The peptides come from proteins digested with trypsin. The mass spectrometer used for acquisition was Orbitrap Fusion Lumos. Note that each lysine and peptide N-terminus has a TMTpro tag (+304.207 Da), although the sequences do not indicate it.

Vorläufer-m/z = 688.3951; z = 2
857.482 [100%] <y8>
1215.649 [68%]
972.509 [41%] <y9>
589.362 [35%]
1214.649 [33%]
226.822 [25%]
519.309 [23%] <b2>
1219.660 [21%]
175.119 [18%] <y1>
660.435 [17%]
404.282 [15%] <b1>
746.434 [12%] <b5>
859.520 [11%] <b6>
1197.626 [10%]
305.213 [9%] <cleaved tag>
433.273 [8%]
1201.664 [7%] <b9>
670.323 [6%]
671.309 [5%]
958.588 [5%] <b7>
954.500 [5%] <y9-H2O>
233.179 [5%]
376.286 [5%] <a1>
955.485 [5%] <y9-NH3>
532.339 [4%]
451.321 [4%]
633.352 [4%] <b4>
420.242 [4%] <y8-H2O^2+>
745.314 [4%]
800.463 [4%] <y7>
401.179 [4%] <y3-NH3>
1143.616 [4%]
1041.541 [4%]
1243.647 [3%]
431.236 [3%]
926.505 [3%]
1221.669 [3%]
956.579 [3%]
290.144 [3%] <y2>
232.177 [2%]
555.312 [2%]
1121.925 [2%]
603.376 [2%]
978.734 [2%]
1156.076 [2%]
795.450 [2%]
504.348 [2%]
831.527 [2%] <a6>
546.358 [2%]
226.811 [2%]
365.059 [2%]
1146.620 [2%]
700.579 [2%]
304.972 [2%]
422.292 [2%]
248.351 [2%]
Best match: VN[Deamidated]GGLLVQDR (confidence 0.99)
Monoisotopic mass: 1374.7792 Da
Precursor error: -2.6 ppm
Bond coverage: 9 of 9
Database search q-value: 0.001
Measured neutral mass: 1374.776 Da
Stretches of unproven order: none